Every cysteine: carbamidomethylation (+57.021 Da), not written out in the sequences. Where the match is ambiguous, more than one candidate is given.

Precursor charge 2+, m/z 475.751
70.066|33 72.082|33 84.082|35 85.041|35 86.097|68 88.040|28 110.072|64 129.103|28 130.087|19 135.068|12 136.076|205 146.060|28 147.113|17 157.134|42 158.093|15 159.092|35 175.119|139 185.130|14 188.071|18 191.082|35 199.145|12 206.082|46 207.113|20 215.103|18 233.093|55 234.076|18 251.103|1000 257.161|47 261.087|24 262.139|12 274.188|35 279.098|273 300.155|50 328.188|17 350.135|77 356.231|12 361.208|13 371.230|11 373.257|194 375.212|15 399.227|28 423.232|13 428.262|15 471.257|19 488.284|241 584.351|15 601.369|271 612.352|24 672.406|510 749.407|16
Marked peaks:
y1	175.119
y2	274.188
y3	373.257
y4	488.284
y5	601.369
y6	672.406
b2	279.098
b3	350.135
y1-17	158.093
y2-17	257.161
y3-17	356.231
y4-17	471.257
b2-18	261.087
a1	88.040
a2	251.103
AL-28 internal	157.134
AL internal	185.130
VV internal	199.145
DV internal	215.103
ALD internal	300.155
LDV internal	328.188
ALDV internal	399.227
imm V	72.082
imm L/I	86.097
imm Y	136.076
Best match: DYALDVVR (confidence 0.99)
Calculated monoisotopic mass: 949.4869 Da
Cleavages seen: 6 of 7
Measured neutral mass: 949.487 Da
Residues the ladder does not order: D1-Y2

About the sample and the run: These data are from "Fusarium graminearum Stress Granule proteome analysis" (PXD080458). Taxon: Fusarium graminearum. Sample conditions: extract: stress granule-enriched fraction. enzyme=trypsin. The measurements were made on Q Exactive.